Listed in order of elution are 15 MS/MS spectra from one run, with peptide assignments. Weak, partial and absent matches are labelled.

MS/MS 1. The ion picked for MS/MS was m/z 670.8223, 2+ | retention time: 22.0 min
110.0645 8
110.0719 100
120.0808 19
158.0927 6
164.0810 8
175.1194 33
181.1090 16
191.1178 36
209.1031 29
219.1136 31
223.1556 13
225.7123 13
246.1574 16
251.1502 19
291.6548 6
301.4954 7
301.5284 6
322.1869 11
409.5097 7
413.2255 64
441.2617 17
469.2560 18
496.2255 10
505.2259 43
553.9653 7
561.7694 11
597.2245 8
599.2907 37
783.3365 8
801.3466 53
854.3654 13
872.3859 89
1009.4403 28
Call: unknown

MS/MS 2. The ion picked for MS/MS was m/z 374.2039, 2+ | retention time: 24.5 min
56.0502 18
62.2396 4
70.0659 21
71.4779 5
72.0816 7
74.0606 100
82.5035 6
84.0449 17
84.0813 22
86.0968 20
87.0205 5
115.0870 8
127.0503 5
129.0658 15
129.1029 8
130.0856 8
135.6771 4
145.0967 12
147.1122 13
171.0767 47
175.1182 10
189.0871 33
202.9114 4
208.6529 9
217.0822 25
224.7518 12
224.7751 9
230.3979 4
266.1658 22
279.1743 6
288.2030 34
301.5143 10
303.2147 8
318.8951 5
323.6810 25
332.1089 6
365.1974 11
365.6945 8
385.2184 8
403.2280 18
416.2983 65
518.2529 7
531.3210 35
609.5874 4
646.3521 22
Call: none found

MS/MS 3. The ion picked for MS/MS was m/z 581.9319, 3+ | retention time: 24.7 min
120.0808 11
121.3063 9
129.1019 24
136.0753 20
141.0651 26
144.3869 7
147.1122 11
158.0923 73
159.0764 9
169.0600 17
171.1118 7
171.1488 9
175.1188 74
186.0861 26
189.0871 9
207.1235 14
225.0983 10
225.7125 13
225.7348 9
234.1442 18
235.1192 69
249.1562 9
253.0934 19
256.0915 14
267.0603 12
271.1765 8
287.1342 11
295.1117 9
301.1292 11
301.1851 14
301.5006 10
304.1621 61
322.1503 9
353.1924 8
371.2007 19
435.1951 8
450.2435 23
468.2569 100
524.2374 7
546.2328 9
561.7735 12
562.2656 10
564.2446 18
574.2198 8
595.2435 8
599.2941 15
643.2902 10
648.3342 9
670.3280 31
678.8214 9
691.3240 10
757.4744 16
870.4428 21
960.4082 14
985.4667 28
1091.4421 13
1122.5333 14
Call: unknown

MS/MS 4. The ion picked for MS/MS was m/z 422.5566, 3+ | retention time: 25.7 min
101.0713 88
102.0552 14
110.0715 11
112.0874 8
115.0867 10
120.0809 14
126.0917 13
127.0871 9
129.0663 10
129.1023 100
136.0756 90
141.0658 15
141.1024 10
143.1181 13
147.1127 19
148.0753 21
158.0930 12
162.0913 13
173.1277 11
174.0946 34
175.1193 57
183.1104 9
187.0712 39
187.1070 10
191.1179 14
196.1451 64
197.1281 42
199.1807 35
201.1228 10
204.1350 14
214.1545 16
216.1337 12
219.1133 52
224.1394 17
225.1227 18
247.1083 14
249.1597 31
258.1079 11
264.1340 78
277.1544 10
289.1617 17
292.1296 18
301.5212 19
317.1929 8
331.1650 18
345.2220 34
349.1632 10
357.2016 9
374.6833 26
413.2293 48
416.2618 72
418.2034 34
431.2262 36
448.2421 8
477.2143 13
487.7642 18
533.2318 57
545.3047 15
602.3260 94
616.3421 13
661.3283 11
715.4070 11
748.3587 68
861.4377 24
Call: unidentified

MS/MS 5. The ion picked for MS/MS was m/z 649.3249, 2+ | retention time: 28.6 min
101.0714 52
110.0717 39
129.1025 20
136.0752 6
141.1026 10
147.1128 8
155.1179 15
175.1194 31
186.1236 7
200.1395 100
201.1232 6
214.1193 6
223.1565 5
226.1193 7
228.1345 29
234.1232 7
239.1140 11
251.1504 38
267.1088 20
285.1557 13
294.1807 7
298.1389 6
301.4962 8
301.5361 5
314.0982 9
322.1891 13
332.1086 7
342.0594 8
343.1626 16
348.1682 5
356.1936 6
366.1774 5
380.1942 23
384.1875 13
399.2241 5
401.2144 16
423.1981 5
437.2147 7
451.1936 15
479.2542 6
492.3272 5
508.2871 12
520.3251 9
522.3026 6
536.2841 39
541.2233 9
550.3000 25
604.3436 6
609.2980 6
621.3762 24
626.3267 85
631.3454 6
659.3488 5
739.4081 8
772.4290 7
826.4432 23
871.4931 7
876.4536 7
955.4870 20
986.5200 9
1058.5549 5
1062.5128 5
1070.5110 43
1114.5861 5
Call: no peptide assigned

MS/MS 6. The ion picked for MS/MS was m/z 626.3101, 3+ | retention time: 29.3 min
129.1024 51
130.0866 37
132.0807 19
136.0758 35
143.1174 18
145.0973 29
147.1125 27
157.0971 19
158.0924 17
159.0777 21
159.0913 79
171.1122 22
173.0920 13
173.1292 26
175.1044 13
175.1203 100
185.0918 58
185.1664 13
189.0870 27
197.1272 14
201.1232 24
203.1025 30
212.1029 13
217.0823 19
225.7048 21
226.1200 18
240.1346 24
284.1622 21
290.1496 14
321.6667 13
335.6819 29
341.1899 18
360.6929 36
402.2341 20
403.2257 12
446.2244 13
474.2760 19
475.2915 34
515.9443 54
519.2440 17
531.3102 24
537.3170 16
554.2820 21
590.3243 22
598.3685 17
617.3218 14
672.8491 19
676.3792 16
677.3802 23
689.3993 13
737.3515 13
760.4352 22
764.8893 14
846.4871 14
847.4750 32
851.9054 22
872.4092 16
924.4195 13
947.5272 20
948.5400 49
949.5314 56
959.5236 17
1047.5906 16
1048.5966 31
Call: none found

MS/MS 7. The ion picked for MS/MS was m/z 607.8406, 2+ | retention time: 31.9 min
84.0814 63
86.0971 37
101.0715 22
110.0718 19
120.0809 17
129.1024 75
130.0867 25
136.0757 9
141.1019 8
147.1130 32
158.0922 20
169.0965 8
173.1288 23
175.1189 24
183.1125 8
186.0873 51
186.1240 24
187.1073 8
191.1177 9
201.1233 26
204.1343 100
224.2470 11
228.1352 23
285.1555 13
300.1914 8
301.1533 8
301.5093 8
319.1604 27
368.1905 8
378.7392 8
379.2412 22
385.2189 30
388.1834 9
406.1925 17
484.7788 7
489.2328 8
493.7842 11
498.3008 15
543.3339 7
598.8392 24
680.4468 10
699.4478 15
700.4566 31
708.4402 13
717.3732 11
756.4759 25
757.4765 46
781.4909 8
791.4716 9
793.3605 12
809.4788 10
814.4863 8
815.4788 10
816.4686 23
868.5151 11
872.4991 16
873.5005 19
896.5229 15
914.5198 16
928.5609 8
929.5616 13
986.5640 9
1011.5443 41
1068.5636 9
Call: unidentified

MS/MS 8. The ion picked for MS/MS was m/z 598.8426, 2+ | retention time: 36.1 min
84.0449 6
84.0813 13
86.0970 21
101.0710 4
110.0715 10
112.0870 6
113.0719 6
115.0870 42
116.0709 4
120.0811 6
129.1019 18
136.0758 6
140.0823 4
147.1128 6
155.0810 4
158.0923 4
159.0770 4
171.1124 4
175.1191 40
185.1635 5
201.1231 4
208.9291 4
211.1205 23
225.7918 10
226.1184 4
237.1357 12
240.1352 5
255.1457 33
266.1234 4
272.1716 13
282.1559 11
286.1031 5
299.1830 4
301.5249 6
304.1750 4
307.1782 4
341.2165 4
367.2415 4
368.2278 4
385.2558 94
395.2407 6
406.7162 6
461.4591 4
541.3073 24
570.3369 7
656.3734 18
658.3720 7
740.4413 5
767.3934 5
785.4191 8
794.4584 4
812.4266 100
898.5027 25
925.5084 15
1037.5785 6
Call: not identified

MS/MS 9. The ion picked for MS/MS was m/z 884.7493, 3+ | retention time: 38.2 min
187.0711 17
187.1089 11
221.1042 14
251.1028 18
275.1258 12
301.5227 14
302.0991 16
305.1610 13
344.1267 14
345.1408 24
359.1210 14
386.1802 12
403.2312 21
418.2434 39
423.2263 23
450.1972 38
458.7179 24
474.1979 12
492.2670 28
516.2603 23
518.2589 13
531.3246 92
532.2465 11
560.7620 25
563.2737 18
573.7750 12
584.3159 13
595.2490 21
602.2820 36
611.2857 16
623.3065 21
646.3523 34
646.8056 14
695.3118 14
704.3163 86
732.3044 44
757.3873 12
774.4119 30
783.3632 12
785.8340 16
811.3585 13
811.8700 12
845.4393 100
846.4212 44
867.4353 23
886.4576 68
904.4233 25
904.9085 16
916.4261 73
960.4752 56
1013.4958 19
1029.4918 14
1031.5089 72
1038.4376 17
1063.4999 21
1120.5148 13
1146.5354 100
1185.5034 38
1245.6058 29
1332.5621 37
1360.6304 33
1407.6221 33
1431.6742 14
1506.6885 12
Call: not identified

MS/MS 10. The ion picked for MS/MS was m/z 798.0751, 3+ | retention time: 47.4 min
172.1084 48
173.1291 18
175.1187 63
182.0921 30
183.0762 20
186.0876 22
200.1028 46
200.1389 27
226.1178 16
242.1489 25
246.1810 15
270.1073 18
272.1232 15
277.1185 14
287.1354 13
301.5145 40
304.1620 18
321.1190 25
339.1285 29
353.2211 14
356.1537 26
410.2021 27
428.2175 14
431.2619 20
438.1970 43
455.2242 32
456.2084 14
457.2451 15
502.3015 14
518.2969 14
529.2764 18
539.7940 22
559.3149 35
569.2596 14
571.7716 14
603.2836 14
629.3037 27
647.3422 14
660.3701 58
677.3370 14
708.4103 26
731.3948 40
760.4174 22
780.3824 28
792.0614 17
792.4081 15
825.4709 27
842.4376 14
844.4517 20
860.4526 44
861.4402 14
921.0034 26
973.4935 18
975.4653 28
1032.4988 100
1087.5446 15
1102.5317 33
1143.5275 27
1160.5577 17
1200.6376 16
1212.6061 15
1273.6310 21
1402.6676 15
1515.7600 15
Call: none found

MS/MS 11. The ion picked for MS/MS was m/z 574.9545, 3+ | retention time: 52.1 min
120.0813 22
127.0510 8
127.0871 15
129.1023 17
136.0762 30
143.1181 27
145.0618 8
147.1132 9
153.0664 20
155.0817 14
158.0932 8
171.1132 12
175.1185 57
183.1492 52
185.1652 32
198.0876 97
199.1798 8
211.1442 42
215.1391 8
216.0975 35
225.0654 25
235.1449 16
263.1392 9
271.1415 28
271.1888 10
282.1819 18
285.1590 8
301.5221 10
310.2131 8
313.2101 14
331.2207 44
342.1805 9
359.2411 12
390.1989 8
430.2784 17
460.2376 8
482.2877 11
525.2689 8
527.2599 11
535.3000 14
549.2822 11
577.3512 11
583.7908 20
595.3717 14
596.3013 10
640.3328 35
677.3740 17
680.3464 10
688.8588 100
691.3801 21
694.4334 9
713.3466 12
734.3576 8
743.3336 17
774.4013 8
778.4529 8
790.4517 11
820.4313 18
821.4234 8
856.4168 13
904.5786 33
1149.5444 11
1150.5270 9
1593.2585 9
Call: GSAMPLAMNVFGTDRR 90%
Chemical formula: C72H119N23O22S2
Mass error: +4.4 ppm
Intensity explained: 40%
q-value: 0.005
Species: Streptomyces peucetius
Stretches of unproven order: G1-S2, A7-D14
Peaks accounted for: 175.1185 [y1], 331.2207 [y2], 583.7908 [y10++], 640.3328 [y11++], 688.8588 [y12++], 145.0618 [b2], 216.0975 [b3], 158.0932 [y1-NH3], 313.2101 [y2-H2O], 734.3576 [y6-NH3], 1149.5444 [y10-NH3], 680.3464 [y12-NH3++], 127.0510 [b2-H2O], 198.0876 [b3-H2O], 282.1819 [int PLA], 120.0813 [immonium F]

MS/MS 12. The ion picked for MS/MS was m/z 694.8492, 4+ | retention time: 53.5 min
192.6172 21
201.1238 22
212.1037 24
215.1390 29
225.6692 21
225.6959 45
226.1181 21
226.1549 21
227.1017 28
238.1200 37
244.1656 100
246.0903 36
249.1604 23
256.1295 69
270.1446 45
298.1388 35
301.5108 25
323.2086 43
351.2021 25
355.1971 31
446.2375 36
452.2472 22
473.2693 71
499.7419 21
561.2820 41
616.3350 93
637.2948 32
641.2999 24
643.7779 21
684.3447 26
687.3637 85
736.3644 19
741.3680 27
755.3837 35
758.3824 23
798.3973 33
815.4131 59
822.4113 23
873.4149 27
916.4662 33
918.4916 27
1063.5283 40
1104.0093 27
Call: no peptide assigned

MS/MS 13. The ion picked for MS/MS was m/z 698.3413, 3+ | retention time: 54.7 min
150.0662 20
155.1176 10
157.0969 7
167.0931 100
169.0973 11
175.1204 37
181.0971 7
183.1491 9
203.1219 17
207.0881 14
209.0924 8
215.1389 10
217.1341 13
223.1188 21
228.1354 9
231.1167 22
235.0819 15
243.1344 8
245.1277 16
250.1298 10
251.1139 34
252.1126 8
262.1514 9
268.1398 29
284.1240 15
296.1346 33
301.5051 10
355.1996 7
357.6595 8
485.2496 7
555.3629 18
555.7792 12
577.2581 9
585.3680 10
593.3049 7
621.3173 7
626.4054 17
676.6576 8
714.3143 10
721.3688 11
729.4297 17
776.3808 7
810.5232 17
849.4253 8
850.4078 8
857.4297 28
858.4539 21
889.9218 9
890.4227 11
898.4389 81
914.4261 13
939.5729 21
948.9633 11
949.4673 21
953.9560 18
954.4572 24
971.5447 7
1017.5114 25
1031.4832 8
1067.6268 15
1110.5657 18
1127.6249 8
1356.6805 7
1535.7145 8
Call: QMPSFLAEATPAQQEAFAR 75%
Peaks accounted for: 175.1204 [y1], 593.3049 [y5], 721.3688 [y6], 849.4253 [y7], 1017.5114 [y9]

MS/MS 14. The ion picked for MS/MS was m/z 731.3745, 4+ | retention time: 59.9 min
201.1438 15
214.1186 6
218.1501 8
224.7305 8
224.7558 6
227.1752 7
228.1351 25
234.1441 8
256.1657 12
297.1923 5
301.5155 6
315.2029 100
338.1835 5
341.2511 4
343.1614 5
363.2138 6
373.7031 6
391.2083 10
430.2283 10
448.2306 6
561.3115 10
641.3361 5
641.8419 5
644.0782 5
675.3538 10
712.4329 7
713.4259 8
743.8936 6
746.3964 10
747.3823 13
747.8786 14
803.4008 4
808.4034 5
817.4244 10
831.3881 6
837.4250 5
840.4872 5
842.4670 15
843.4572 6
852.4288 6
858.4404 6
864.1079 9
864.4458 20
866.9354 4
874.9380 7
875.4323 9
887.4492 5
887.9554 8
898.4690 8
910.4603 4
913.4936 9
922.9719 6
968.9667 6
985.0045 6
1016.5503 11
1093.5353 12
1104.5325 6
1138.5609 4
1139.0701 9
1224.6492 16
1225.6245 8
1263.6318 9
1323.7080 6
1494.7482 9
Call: unidentified

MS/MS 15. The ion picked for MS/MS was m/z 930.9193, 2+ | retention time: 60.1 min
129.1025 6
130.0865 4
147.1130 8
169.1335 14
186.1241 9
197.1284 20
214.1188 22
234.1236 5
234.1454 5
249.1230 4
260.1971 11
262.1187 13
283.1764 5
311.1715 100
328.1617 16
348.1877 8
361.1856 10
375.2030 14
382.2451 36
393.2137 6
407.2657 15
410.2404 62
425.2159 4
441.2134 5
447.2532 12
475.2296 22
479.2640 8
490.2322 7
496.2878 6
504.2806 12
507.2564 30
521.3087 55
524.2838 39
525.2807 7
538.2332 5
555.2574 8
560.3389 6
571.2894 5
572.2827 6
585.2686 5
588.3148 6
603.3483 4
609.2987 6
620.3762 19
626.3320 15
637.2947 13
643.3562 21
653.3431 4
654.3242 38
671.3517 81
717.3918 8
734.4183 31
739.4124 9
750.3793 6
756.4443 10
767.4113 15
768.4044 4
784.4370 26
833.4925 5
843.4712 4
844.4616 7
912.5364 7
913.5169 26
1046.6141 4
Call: none found

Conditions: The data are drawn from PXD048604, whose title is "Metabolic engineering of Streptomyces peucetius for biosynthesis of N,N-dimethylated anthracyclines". The sample was obtained from Streptomyces peucetius subsp. caesius. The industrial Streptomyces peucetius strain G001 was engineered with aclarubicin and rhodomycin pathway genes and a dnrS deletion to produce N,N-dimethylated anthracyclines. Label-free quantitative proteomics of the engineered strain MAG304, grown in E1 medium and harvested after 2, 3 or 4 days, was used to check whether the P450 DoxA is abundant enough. Digestion: trypsin. The measurements used Q Exactive HF as the mass spectrometer and HCD for fragmentation.